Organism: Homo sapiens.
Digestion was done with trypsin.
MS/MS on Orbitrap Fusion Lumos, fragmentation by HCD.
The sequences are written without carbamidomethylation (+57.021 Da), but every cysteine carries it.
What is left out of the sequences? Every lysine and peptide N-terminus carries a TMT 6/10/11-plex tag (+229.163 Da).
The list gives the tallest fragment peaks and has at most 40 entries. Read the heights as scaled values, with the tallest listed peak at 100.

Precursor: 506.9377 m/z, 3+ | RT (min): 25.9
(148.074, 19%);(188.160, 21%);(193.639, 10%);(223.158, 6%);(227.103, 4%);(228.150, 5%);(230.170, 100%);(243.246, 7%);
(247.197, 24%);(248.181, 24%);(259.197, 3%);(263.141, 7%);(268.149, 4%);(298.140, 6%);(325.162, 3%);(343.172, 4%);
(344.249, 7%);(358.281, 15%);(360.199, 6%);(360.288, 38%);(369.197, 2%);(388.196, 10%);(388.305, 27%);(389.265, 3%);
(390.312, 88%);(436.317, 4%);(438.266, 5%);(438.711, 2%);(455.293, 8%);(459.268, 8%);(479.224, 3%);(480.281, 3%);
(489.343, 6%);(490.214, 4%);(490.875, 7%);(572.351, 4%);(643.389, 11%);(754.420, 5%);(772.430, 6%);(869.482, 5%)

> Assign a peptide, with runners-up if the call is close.
RS(ph)PPEALVQGR (99%)

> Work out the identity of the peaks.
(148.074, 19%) n/a;(188.160, 21%) n/a;(193.639, 10%) b1(2+);(223.158, 6%) n/a;(227.103, 4%) n/a;(228.150, 5%) b2-H3PO4(2+);(230.170, 100%) intact tag;(243.246, 7%) n/a;
(247.197, 24%) n/a;(248.181, 24%) n/a;(259.197, 3%) n/a;(263.141, 7%) n/a;(268.149, 4%) n/a;(298.140, 6%) n/a;(325.162, 3%) n/a;(343.172, 4%) y3-NH3;
(344.249, 7%) n/a;(358.281, 15%) n/a;(360.199, 6%) y3;(360.288, 38%) n/a;(369.197, 2%) n/a;(388.196, 10%) n/a;(388.305, 27%) n/a;(389.265, 3%) n/a;
(390.312, 88%) n/a;(436.317, 4%) n/a;(438.266, 5%) n/a;(438.711, 2%) b5(2+);(455.293, 8%) b2-H3PO4;(459.268, 8%) y4;(479.224, 3%) n/a;(480.281, 3%) n/a;
(489.343, 6%) n/a;(490.214, 4%) n/a;(490.875, 7%) n/a;(572.351, 4%) y5;(643.389, 11%) y6;(754.420, 5%) y7-H2O;(772.430, 6%) y7;(869.482, 5%) y8

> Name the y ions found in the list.
y3, y4, y5, y6, y7 and y8.

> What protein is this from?
LIM domain and actin-binding protein 1 (LIMA1, Q9UHB6), residues 131 to 141.

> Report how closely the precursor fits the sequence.
The mass error is -0.4 ppm, as the calculated m/z is 506.9379.

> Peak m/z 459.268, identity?
What appears at m/z 459.268 is y4, namely the last 4 residues (VQGR), charge 1+.